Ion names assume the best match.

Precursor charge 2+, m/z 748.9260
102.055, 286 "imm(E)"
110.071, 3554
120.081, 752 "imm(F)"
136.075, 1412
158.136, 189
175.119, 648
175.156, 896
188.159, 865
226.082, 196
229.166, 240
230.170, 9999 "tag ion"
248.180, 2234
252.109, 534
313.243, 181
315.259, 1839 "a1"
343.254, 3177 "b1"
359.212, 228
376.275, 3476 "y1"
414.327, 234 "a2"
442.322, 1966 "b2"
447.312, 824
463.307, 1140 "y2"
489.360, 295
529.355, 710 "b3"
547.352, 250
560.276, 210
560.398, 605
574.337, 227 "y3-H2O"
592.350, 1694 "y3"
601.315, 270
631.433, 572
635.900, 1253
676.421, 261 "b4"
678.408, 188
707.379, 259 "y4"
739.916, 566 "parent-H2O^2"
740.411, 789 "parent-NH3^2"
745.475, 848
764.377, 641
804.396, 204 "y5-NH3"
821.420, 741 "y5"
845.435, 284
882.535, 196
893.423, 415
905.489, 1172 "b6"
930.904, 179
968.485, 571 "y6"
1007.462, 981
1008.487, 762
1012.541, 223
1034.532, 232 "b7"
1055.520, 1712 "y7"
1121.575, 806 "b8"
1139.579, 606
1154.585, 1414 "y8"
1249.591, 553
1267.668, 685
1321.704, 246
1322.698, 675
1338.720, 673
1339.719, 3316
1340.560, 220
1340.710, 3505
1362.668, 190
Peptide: (tmt)-LVSFNDESK(tmt)
Chance of being right: 99%
Next best: none
Modifications: a TMT 6/10/11-plex tag on the N-terminus and a TMT 6/10/11-plex tag on K9 | Monoisotopic mass: 1495.8288 Da | Explained intensity: 53% | Cleavages seen: 8 of 8 | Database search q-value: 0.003 | Precursor neutral mass: 1495.837 Da | Termini: one end was not made by the enzyme

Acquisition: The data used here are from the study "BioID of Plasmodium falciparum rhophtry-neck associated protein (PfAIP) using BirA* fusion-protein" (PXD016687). The sample originates from Plasmodium falciparum. Recorded for this sample: material: schizont-infected erythrocytes; genotype: PfAIP-2xFKBP-GFP with mCherry-FRB-BirA* ligase; extract: streptavidin enrichment of biotinylated proteins; method: TMT labelling, nanoLC-MS/MS Q Exactive Plus, positive DDA; mixed samples: rapalog-treated and untreated. Protease: trypsin.